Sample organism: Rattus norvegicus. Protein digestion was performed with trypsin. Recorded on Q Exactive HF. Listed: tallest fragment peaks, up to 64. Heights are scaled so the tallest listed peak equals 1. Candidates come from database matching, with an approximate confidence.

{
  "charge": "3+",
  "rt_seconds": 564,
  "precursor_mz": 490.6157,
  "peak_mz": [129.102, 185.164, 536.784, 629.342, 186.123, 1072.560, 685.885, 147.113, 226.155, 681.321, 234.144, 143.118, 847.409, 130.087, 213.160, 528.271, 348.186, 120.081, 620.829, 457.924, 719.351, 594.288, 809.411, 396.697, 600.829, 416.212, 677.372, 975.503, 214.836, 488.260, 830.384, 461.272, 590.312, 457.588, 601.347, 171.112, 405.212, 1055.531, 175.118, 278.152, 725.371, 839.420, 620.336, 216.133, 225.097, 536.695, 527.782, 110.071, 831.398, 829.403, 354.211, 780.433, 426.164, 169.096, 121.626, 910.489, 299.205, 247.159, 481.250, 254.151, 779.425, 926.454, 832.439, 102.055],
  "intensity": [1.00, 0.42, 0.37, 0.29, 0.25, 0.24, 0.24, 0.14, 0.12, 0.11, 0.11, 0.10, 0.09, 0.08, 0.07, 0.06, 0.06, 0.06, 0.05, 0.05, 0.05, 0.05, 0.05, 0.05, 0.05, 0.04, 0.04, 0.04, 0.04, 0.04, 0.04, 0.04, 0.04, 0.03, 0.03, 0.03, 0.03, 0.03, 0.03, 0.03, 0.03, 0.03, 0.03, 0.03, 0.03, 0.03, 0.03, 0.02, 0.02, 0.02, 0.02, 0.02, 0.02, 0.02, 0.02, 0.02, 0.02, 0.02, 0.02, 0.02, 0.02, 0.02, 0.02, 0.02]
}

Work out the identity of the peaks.
* 102.055 = imm. E
* 129.102 = y1-H2O
* 130.087 = y1-NH3
* 143.118 = int. LG-CO
* 147.113 = y1
* 171.112 = int. LG
* 185.164 = a2
* 186.123 = int. GK
* 213.160 = b2
* 216.133 = y2-H2O
* 226.155 = int. KP
* 234.144 = y2
* 299.205 = int. LGK
* 348.186 = y3
* 354.211 = int. PKQ
* 457.588 = y12 3+
* 457.924 = y12 3+ M+1
* 461.272 = y4
* 488.260 = y8 2+
* 527.782 = y9-H2O 2+
* 528.271 = y9-NH3 2+
* 536.784 = y9 2+
* 590.312 = y5
* 600.829 = y10 2+
* 620.336 = y11-H2O 2+
* 620.829 = y11-NH3 2+
* 629.342 = y11 2+
* 677.372 = y12-NH3 2+
* 685.885 = y12 2+
* 719.351 = y6
* 829.403 = y7-H2O
* 830.384 = y7-NH3
* 847.409 = y7
* 975.503 = y8
* 1055.531 = y9-NH3
* 1072.560 = y9

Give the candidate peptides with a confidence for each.
VLGKPKQEELNSK
Probability: 0.99